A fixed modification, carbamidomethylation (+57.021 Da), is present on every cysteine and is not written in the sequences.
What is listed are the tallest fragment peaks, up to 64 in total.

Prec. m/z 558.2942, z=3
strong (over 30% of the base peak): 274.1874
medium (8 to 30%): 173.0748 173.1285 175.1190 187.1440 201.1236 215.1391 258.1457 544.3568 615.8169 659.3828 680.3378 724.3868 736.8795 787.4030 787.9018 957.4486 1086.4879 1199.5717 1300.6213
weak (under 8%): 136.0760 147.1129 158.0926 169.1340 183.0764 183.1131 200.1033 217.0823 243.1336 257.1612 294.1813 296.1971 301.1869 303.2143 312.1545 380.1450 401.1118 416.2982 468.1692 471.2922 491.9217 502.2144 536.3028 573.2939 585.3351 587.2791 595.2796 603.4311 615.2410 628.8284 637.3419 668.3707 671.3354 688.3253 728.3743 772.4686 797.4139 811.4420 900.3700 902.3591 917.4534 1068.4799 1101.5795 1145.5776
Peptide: VTLECELSRPVDVR 99%
Modified residues: only the fixed ones
Elemental formula: C70H121N21O24S
Calculated mass: 1671.8614 Da
Precursor mass error: -0.4 ppm
Matched intensity: 55%
Bonds covered: 7 of 13
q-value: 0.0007
From protein: Obscurin (Obscn, A2AAJ9)
Species: Mus musculus
Order not fixed by the main ion series: C5-R9, P10-D12
Explained peaks: 158.09 = y1-NH3 | 173.13 = a2 | 175.12 = y1 | 183.11 = b2-H2O | 187.14 = int(TL-CO) | 201.12 = b2 | 215.14 = int(TL) | 243.13 = int(LE) | 257.16 = y2-NH3 | 274.19 = y2 | 296.20 = b3-H2O | 312.15 = int(PVD) | 585.34 = y5 | 615.82 = y10++ | 671.34 = y11-H2O++ | 680.34 = y11++ | 736.88 = y12++ | 787.40 = y13++ | 787.90 = y13++ 13C | 811.44 = y7-NH3

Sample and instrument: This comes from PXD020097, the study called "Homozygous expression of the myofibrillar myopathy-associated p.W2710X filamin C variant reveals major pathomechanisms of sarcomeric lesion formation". Species of origin: Mus musculus. Conditions of this sample: material: soleus muscle fiber sarcoplasm, laser-microdissected; extract: tryptic digest. Peptides were generated by digestion with trypsin. Measured on Q Exactive.